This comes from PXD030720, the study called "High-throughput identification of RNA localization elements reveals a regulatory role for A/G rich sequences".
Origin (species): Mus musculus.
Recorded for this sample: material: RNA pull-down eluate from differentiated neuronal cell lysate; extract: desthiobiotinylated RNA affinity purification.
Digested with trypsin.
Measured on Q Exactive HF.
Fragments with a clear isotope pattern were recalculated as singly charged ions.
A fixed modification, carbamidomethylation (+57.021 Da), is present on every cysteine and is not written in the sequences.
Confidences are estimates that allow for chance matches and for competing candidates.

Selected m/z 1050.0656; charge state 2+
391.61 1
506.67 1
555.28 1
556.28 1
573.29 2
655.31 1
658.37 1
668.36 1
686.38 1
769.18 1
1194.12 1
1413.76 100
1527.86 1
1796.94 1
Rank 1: DISSIGLKTVIGELPPASSGSA
Estimated confidence: possible
Fragment ions: y15 (1413.76) | b6 (573.29) | b7 (686.38) | b7-H2O (668.36) | b6-H2O (555.28) | y8-H2O (655.31)